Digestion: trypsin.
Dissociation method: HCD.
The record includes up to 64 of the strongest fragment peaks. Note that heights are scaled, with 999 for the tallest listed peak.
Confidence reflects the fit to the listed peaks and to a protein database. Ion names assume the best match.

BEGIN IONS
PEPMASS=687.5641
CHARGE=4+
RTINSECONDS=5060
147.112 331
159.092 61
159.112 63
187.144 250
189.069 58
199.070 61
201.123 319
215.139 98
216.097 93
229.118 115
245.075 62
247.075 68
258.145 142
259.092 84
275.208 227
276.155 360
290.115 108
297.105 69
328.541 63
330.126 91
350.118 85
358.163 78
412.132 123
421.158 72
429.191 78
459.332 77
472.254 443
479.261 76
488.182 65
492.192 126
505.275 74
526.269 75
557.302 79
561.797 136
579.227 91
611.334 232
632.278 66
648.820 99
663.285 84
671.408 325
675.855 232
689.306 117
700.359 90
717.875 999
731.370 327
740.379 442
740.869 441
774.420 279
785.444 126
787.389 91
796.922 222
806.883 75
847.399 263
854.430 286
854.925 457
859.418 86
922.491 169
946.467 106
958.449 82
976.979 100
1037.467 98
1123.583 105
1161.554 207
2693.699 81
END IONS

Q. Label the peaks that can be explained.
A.
y1	147.112
y2	275.208
b3	290.115
int. AM(+15.99)M	350.118
int. DIE	358.163
b4	421.158
y4	459.332
b5	492.192
y10++	561.797
b6	579.227
y11++	611.334
y6	671.408
y12++	675.855
y13-H2O++	731.370
y13++	740.379
y7	785.444
y14++	796.922
y15++	854.430
y15++ M+1	854.925
y18++	976.979

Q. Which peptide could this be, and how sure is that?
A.
1. AAM(+15.99)MASSEGGMDIEEVAEHNPDAIKK, 0.85
2. AAMM(+15.99)ASSEGGMDIEEVAEHNPDAIKK, 0.15
These differ only in where the modification sits.

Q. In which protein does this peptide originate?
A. Succinate--CoA ligase [ADP-forming] subunit beta (sucC, Q6MGW1, Bdellovibrio bacteriovorus), residues 121 to 146.

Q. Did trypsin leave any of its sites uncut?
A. Uncut after K25; total 1.

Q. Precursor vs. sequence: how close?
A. Computed m/z 687.5635, giving +0.9 ppm error.